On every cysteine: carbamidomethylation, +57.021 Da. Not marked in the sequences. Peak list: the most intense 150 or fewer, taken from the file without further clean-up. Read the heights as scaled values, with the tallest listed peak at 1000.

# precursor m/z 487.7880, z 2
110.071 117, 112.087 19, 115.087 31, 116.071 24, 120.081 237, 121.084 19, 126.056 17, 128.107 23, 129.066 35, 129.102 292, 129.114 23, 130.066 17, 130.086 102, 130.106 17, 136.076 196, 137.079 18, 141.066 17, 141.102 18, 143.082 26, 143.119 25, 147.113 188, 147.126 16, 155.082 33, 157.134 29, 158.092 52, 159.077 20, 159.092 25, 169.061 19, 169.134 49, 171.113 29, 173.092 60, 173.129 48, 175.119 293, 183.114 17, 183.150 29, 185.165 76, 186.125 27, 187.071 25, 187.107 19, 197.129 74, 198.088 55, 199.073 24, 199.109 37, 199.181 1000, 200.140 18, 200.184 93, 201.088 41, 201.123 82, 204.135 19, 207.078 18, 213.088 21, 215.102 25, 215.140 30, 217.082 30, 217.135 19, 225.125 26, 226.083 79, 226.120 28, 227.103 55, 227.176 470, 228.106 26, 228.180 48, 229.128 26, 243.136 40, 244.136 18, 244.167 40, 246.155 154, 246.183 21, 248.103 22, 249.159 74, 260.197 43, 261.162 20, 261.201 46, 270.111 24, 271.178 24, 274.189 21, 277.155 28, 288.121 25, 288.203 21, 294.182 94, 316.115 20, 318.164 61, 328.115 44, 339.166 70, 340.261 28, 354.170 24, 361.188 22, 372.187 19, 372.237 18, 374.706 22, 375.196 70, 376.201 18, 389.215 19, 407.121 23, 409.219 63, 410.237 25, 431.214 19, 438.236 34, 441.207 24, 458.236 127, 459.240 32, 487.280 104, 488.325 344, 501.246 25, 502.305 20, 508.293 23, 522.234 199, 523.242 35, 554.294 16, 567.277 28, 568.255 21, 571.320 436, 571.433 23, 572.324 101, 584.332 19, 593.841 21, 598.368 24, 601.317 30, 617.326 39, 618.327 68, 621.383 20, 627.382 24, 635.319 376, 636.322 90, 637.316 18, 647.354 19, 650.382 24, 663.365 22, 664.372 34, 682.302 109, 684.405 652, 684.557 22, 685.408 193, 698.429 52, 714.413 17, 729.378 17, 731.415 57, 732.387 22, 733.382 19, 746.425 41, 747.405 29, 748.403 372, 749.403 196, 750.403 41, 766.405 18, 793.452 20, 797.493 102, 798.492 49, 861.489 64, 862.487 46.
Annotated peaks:
175.119,y1 +R
246.155,y2 +A
375.196,y3 +E
522.234,y4 +M(ox)
635.319,y5 +L
318.164,y5^2+
748.403,y6 +I
374.706,y6^2+
861.489,y7 +L
227.176,b2 +LL
340.261,b3 +I
158.092,y1-NH3
229.128,y2-NH3
458.236,y4-CH4SO
571.320,y5-CH4SO
684.405,y6-CH4SO
797.493,y7-CH4SO
199.181,a2
112.087,immonium R-NH3
129.114,immonium R
200.184,a2 iso1
228.180,b2 iso1
376.201,y3 iso1
459.240,y4-CH4SO iso1
523.242,y4 iso1
572.324,y5-CH4SO iso1
636.322,y5 iso1
685.408,y6-CH4SO iso1
749.403,y6 iso1
750.403,y6 iso2
798.492,y7-CH4SO iso1
862.487,y7 iso1
Possible identities:
  LLILM(ox)EAR - 99%
Mods: oxidation on M5
Monoisotopic mass: 973.5630 Da
Precursor error: -1.6 ppm
Matched intensity: 52%
Bond coverage: 7 of 7
From protein: Isoleucine--tRNA ligase, cytoplasmic (IARS1, P41252)
Location: 255-262
Species: Homo sapiens
Stretches of unproven order: none

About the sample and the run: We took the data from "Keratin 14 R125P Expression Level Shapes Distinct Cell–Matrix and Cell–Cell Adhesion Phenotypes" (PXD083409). Source species: Homo sapiens. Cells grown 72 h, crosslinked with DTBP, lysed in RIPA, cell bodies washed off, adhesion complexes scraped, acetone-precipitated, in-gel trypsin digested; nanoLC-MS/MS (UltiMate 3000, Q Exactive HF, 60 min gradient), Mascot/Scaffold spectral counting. Experimental condition: material: integrin adhesion complexes from keratinocytes; time: 72 h culture; extract: DTBP-crosslinked integrin adhesion complex isolation, in-gel trypsin digestion. Protein digestion was performed with trypsin. Instrument = Q Exactive HF.